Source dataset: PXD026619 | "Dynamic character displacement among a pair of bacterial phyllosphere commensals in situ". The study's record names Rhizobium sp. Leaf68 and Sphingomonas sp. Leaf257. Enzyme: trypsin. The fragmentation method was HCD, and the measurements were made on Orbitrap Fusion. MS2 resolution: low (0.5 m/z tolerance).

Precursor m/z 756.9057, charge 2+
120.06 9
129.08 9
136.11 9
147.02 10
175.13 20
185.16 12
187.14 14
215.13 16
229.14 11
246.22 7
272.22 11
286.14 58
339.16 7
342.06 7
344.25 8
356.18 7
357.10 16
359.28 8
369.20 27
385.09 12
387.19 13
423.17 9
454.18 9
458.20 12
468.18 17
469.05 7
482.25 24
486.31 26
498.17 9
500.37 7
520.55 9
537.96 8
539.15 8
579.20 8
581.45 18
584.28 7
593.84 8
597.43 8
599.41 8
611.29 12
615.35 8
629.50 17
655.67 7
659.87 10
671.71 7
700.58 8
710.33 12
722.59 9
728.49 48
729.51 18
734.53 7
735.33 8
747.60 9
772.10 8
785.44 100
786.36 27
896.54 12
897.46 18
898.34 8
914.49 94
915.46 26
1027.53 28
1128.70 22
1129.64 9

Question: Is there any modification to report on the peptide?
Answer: Modifications to report: none.

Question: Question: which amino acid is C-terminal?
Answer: That is arginine (R).

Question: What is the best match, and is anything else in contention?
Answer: GDLVTIEGPNGTIAR (secure)

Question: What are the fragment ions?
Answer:
  175.13 y1
  229.14 y2-NH3
  246.22 y2
  286.14 b3
  359.28 y3
  385.09 b4
  458.20 a5 or y9(2+)
  468.18 b5-H2O
  486.31 b5
  500.37 y5-NH3
  599.41 b6
  710.33 b7-H2O or y7-H2O
  728.49 y7 or b7
  785.44 y8
  786.36 y8 isotope
  897.46 y9-NH3
  898.34 y9-NH3 isotope
  914.49 y9
  915.46 y9 isotope
  1027.53 y10
  1128.70 y11
  1129.64 y11 isotope

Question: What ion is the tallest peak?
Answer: m/z 785.44 represents y8, namely the last 8 residues (GPNGTIAR), charge 1+.

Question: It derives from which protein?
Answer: Glutamate 5-kinase (proB, A0ABU5LPW6, Sphingomonas sanguinis), residues 310 to 324.